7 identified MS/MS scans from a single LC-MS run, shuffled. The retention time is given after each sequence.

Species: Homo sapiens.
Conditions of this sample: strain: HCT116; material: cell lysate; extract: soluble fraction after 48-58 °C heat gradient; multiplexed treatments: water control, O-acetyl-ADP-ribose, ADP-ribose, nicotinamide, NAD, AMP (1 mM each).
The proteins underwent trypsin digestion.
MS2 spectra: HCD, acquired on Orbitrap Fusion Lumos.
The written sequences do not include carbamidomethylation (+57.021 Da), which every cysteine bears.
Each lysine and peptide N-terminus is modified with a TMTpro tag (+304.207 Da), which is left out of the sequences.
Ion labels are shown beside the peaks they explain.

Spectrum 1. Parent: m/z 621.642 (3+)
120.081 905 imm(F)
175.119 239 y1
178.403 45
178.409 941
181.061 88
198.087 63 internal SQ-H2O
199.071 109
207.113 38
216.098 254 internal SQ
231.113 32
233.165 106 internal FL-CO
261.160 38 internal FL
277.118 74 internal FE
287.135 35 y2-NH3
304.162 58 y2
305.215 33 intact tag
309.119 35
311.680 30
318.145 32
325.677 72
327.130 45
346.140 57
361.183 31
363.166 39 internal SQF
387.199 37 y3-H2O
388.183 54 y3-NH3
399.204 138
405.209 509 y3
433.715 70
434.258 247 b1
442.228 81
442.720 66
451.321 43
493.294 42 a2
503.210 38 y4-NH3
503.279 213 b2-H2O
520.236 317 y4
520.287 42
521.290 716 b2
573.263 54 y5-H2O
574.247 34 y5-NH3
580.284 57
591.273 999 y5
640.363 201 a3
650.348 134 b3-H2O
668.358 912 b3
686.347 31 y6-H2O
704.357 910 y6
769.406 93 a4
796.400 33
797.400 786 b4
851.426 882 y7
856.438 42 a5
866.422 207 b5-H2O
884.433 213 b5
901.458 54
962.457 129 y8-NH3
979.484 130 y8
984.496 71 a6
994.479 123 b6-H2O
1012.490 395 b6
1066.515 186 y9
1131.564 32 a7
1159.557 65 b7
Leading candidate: ESFESQFLADTER
Assignment confidence: very high, 99%
Recorded at 44.5 min

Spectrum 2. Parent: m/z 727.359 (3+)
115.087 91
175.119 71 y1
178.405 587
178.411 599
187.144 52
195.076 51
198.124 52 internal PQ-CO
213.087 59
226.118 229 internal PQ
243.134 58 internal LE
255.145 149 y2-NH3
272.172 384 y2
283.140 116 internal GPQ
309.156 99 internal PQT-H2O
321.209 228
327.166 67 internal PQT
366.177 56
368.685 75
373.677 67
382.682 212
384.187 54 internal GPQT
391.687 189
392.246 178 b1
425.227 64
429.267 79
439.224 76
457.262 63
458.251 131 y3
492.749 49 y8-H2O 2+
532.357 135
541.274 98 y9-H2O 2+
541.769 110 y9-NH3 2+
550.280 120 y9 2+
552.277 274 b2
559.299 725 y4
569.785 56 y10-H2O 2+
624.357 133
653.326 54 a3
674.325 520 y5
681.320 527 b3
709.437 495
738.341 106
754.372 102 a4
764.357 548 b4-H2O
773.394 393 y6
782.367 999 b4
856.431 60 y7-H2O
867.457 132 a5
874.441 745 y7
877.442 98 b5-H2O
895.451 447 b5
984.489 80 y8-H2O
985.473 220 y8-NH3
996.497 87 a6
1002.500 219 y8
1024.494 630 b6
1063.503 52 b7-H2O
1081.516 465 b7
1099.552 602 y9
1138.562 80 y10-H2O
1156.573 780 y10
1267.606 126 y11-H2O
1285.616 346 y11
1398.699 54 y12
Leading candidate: SCETLEGPQTVDTWPR
Assignment confidence: very high, 99%
Recorded at 33.5 min

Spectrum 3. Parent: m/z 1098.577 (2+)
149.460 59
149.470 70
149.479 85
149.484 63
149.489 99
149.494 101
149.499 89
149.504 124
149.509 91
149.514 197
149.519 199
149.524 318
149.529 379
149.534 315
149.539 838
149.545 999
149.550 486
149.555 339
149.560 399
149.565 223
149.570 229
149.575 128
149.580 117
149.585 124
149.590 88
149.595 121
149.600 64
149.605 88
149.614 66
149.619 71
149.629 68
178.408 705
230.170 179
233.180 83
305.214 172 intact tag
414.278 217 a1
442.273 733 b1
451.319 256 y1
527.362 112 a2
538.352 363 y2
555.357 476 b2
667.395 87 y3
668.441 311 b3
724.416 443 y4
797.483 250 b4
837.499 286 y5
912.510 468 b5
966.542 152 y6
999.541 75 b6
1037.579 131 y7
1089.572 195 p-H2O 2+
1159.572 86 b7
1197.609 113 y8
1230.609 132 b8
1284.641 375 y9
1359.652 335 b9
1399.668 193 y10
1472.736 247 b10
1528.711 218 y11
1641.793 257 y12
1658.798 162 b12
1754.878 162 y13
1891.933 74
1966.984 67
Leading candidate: HILEDSCAELGESK
Assignment confidence: very high, 99%
Recorded at 26.2 min

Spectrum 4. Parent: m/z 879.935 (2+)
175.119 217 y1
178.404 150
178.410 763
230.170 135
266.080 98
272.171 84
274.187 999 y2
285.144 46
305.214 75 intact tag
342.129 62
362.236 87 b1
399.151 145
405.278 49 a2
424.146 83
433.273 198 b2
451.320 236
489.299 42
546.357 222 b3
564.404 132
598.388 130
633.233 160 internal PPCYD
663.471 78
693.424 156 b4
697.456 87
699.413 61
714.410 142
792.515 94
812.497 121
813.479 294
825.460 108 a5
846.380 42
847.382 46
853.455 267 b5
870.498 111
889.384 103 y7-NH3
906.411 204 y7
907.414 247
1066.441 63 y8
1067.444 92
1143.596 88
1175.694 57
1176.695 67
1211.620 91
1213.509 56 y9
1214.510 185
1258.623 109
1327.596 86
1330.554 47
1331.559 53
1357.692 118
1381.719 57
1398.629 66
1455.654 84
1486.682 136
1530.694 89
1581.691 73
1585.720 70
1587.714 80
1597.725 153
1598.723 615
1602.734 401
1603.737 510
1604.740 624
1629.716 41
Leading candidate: GAIFCPPCYDVR
Assignment confidence: very high, 99%
Recorded at 43.4 min

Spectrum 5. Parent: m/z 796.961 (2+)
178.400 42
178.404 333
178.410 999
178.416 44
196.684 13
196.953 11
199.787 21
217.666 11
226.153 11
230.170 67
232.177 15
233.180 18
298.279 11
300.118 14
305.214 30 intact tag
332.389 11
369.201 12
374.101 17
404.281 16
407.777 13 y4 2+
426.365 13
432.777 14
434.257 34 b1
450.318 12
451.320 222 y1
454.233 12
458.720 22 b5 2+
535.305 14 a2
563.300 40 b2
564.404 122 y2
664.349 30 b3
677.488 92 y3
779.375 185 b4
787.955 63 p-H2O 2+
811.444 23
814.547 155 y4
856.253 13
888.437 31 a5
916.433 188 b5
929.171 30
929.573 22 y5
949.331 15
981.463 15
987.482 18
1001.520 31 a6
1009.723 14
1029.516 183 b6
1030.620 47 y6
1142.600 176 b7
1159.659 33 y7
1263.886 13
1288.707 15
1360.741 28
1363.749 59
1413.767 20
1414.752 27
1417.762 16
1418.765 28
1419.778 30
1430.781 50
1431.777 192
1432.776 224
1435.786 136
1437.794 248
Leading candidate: EETDHLIK
Assignment confidence: very high, 99%
Recorded at 16.7 min

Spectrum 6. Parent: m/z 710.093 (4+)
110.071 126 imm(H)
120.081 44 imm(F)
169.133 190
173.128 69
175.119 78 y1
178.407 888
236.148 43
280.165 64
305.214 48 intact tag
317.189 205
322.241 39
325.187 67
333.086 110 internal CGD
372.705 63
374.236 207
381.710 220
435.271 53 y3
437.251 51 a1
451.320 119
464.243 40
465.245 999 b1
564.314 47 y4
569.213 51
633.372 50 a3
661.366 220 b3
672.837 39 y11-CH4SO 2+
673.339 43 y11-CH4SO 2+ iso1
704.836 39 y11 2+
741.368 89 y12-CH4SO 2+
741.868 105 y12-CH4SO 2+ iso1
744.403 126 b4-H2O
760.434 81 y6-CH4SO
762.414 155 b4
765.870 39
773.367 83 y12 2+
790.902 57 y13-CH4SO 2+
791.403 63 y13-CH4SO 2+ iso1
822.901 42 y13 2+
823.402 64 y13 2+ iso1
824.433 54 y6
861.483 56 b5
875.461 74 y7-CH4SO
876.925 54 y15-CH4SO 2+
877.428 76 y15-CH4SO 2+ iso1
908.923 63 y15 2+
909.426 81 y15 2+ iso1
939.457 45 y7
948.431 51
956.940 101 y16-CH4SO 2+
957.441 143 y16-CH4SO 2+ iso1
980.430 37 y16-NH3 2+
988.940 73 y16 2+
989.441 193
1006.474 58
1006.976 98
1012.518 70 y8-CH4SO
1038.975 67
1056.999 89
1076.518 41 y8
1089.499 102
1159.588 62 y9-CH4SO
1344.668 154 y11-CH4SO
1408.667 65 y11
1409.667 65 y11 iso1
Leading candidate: CPVTVCGDVHGQFHDLM[+15.9949]ELFR
Assignment confidence: very high, 99%
Recorded at 88.6 min

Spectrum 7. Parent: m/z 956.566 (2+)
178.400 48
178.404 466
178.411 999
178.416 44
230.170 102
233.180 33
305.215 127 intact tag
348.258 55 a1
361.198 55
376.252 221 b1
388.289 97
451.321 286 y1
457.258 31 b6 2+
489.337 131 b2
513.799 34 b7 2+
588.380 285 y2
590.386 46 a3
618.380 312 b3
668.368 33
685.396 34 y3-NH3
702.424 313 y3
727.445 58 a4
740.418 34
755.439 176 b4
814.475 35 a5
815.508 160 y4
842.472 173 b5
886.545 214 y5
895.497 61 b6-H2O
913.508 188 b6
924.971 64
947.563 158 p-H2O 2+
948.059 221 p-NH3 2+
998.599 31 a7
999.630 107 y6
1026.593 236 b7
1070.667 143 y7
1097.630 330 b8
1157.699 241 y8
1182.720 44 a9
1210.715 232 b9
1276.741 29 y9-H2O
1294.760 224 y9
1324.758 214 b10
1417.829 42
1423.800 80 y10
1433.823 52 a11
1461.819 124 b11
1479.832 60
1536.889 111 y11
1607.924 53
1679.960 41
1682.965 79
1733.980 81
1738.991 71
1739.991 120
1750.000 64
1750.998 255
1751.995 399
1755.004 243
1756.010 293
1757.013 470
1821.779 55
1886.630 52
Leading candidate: ALEHSALAINHK
Assignment confidence: very high, 99%
Recorded at 19.2 min